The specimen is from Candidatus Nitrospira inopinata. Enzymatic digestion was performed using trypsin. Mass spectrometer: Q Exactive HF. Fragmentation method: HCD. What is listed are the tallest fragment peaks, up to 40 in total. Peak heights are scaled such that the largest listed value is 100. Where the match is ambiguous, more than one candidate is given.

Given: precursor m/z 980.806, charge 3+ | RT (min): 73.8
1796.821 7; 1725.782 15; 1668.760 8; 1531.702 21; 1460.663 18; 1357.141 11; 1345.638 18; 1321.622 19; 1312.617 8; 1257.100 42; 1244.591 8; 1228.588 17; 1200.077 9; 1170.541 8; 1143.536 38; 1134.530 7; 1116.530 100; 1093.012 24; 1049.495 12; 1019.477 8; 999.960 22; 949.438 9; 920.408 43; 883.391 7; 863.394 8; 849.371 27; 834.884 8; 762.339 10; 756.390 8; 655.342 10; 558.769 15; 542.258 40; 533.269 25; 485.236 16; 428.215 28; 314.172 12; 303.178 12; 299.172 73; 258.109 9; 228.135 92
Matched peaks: 228.135 -> b2+; 258.109 -> int. AEG; 299.172 -> b3+; 303.178 -> y3+; 314.172 -> int. LAE; 428.215 -> b4+; 485.236 -> b5+; 533.269 -> y5+; 542.258 -> b6+; 558.769 -> y11++; 655.342 -> b7+; 756.390 -> b8+; 762.339 -> y7+; 834.884 -> y16++; 849.371 -> y8+; 863.394 -> y17++; 920.408 -> y9+; 949.438 -> y19++; 999.960 -> y20++; 1019.477 -> y10+; 1049.495 -> y21++; 1093.012 -> y22++; 1116.530 -> y11+; 1134.530 -> y23-H2O++; 1143.536 -> y23++; 1200.077 -> y24++; 1228.588 -> y25++; 1244.591 -> y12+; 1257.100 -> y26++; 1312.617 -> y27-H2O++; 1321.622 -> y27++; 1345.638 -> y13+; 1357.141 -> y28++; 1460.663 -> y14+; 1531.702 -> y15+; 1668.760 -> y16+; 1725.782 -> y17+; 1796.821 -> y18+
Leading candidate: (+43.01)-ALAEGGLTSVTTAGHADTQPVASNDTEAGR
P(correct): 90%
Elemental formula: C119H194N38O49
Calculated monoisotopic mass: 2939.3857 Da
Intensity explained: 98%
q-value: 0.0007
Protein match: Putative Outer membrane protein, OmpA/MotB family (NITINOP_3176, A0A0S4L0I5)
Location: 264-293